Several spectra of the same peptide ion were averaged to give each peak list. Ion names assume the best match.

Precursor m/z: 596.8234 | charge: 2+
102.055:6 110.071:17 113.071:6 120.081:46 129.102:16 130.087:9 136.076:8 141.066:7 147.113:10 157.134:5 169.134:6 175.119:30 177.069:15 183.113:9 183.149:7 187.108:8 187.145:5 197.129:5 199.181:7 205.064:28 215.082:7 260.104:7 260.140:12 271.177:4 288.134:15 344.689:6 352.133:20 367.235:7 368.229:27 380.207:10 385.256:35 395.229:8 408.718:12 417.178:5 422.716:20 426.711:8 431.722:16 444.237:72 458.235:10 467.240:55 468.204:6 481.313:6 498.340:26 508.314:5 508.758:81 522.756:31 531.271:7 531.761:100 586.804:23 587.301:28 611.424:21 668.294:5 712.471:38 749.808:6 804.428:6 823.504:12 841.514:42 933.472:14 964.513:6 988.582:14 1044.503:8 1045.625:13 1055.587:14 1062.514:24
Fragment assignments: 175.119: y1 +R | 385.256: y3 +PL | 498.340: y4 +L | 611.424: y5 +I | 712.471: y6 +T | 841.514: y7 +E | 988.582: y8 +F | 205.064: b2 +M[+15.9949]G | 352.133: b3 +F | 271.177: y2-NH3 | 368.229: y3-NH3 | 481.313: y4-NH3 | 823.504: y7-H2O | 141.066: b2-CH4SO | 288.134: b3-CH4SO | 417.178: b4-CH4SO | 177.069: a2 | 102.055: E immonium | 120.081: F immonium
Peptide call: M[+15.9949]GFETILPLR
Confidence: almost certain
Other contenders: -
Calculated monoisotopic mass: 1191.6322 Da
Cleavages seen: 7 of 9
Protein match: Enterobactin synthase component F (entF, P11454)
Location: 1052-1061

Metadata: organism=Escherichia coli. The method of fragmentation was HCD.